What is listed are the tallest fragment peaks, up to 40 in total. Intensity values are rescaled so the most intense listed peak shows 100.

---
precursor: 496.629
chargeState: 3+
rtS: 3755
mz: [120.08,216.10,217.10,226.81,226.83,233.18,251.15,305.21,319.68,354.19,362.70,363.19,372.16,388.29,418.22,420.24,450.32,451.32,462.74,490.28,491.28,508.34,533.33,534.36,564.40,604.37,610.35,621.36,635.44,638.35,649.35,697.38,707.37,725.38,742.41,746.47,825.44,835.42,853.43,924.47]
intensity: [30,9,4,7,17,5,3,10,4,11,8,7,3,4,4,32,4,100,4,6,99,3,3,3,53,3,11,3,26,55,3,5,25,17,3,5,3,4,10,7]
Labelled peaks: 451.32 y1, 491.28 b2, 638.35 b3, 564.40 y2, 420.24 b1, 120.08 F immonium, 635.44 y3, 707.37 b4-H2O, 725.38 b4, 610.35 a3, 305.21 cleaved tag, 853.43 b5, 216.10 SQ internal, 924.47 b6, 746.47 y4-NH3, 697.38 a4, 835.42 b5-H2O, 825.44 a5
Assignment: (tmtpro)-N(deam)AFSQALK(tmtpro)
Conf.: near certain
Formula: C55[13C]14H112N12[15N]4O19
Bonds covered: 7 of 7
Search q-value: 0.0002

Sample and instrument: Proteins were subjected to digestion with trypsin. MS/MS acquired on Orbitrap Fusion Lumos.